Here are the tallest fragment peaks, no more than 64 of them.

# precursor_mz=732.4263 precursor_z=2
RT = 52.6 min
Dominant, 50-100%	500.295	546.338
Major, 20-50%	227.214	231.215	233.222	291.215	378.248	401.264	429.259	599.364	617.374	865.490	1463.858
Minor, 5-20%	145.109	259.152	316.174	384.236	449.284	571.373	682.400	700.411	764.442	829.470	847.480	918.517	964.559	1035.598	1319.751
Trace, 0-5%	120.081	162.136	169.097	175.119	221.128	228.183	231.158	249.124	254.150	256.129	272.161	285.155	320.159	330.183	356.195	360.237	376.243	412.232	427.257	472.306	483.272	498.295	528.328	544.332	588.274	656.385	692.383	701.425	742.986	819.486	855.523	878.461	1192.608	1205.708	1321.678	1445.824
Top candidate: (itraq4)-NGIAVTFAPASK(itraq4)
Match confidence: almost certain, 99%
Other contenders: none close
Mods: an iTRAQ 4-plex tag on the N-terminus and an iTRAQ 4-plex tag on K12 | Error: -0.5 ppm | Share of listed intensity explained: 75% | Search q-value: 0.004 | Precursor neutral mass: 1462.838 Da | Residues whose order the peaks leave open: none
Peak annotations: 120.081 Imm-F | 145.109 tag ion | 169.097 int(AP) | 221.128 int(TF-CO) | 231.158 a1+ | 249.124 int(TF) | 254.150 int(AVT-H2O) | 256.129 int(PAS) | 259.152 b1+ | 272.161 int(AVT) | 291.215 y1+ | 316.174 b2+ | 320.159 int(TFA) | 360.237 y2-H2O+ | 378.248 y2+ | 401.264 a3+ | 412.232 b3-NH3+ | 429.259 b3+ | 449.284 y3+ | 483.272 b4-NH3+ | 500.295 b4+ | 528.328 y4-H2O+ | 546.338 y4+ | 571.373 a5+ | 599.364 b5+ | 617.374 y5+ | 682.400 b6-H2O+ | 700.411 b6+ | 764.442 y6+ | 819.486 a7+ | 829.470 b7-H2O+ | 847.480 b7+ | 865.490 y7+ | 918.517 b8+ | 964.559 y8+ | 1035.598 y9+ | 1205.708 y11+

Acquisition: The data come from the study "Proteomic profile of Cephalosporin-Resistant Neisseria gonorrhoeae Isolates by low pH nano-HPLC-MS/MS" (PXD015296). Biological source: Neisseria gonorrhoeae. Conditions of this sample: material: cells; medium: GC agar; time: 20 h growth; extract: whole-cell lysate, tryptic peptides; itraq channels: reference strain ATCC 49226 (114) and three cephalosporin-resistant clinical isolates (115, 116, 117). Digested with trypsin. Which instrument? Q Exactive.